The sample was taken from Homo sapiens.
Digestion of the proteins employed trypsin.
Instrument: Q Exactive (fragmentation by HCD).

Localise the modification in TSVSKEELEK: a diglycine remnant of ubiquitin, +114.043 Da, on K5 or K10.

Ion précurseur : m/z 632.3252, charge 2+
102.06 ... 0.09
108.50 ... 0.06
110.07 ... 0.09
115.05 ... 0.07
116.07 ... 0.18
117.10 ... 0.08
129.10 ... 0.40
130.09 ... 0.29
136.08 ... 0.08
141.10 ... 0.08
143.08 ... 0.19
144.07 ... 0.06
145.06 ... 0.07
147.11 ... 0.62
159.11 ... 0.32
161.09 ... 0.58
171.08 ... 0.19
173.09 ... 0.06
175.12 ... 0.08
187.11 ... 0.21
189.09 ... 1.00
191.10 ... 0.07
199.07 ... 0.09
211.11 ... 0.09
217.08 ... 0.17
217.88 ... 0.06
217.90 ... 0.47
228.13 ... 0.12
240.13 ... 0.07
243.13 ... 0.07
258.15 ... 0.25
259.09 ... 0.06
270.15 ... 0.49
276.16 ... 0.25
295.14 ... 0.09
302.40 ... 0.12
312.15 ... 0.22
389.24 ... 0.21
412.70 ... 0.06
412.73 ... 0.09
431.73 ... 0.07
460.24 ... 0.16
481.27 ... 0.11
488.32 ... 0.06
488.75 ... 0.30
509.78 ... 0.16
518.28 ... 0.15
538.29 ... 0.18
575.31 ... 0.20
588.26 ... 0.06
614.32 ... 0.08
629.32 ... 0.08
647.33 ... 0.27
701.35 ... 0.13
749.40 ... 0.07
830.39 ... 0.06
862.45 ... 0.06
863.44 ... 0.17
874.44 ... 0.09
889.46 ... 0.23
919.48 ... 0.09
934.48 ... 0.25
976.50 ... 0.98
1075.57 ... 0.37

The modified site is K5, giving TSVSK[+114.0429]EELEK. The site that agrees with y1 at 147.11, y2 at 276.16 and y5 at 647.33 is K5 and not K10.

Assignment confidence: 0.99
Assignments:
y1 147.11
y2 276.16
y3 389.24
y4 518.28
y5 647.33
y6 889.46
y7 976.50
y7^2 488.75
y8 1075.57
y8^2 538.29
b2 189.09
y1-H2O 129.10
y1-NH3 130.09
y2-H2O 258.15
y5-H2O 629.32
b2-H2O 171.08
b3-H2O 270.15
a2 161.09
SV-CO internal 159.11
SV internal 187.11
EL internal 243.13
EE internal 259.09
SK[+114.0429]EE internal 588.26
K[+114.0429]EEL internal 614.32
imm E 102.06